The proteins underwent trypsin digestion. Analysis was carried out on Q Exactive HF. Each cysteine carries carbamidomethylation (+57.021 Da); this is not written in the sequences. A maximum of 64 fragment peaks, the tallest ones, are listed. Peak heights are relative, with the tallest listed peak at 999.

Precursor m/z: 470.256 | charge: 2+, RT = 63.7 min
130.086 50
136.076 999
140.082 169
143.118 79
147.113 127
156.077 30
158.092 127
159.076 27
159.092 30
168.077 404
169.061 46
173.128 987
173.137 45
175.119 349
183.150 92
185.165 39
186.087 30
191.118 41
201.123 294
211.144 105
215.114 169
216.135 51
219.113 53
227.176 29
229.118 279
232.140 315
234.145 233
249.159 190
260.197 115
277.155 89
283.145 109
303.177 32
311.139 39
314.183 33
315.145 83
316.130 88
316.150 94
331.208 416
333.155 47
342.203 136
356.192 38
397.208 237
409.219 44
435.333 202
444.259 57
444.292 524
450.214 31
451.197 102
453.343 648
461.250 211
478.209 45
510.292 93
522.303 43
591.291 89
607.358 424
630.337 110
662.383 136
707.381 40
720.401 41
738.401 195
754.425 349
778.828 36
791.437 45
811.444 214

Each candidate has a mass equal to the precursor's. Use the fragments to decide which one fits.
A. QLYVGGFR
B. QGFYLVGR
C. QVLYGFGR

QGFYLVGR, choice B.

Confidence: 0.99
Labelled peaks: 136.076 [Y immonium]; 444.292 [y4+]; 607.358 [y5+]; 331.208 [y3+]; 168.077 [b2-H2O+]; 175.119 [y1+]; 754.425 [y6+]; 232.140 [y2+]; 811.444 [y7+]; 461.250 [precursor-H2O++]; 249.159 [YL-CO internal]; 215.114 [y2-NH3+]; 158.092 [a2+]; 283.145 [FY-CO internal]; 277.155 [YL internal]; 591.291 [b5-H2O+]; 316.130 [b3-NH3+]; 315.145 [b3-H2O+]; 333.155 [b3+]; 169.061 [b2-NH3+]; 478.209 [b4-H2O+]; 311.139 [FY internal]; 314.183 [y3-NH3+]; 186.087 [b2+]